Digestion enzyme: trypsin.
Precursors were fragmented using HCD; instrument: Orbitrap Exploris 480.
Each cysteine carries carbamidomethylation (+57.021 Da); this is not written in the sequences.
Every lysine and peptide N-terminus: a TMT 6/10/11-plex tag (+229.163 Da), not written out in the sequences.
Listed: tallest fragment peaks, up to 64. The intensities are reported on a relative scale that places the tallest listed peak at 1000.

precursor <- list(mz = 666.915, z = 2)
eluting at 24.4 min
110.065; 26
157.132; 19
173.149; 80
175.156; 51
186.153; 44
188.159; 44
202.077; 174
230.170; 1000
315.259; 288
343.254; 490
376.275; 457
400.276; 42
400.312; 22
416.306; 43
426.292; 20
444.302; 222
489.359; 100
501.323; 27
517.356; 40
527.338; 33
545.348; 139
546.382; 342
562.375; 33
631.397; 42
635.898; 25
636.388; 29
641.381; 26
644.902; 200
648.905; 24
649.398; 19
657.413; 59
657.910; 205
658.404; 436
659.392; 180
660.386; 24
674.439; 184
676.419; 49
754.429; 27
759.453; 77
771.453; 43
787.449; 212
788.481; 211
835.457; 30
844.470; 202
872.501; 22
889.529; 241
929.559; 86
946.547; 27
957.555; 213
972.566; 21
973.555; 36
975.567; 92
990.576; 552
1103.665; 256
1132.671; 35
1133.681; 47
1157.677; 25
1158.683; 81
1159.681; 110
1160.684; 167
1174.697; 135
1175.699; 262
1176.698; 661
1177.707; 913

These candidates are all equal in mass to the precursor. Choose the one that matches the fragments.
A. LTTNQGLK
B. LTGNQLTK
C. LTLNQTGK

Best fit: A
The number of matched b and y ions is 14 for A, 7 for B and 6 for C.

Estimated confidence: 0.99
Ions assigned:
  230.170 cleaved tag
  315.259 a1+
  343.254 b1+
  376.275 y1+
  416.306 a2+
  426.292 b2-H2O+
  444.302 b2+
  489.359 y2+
  517.356 a3+
  527.338 b3-H2O+
  545.348 b3+
  546.382 y3+
  631.397 a4+
  641.381 b4-H2O+
  657.413 y4-NH3+
  657.910 prec-H2O++
  658.404 prec-NH3++
  659.392 b4+
  674.439 y4+
  759.453 a5+
  771.453 y5-NH3+
  787.449 b5+
  788.481 y5+
  844.470 b6+
  872.501 y6-NH3+
  889.529 y6+
  929.559 a7+
  957.555 b7+
  972.566 y7-H2O+
  973.555 y7-NH3+
  990.576 y7+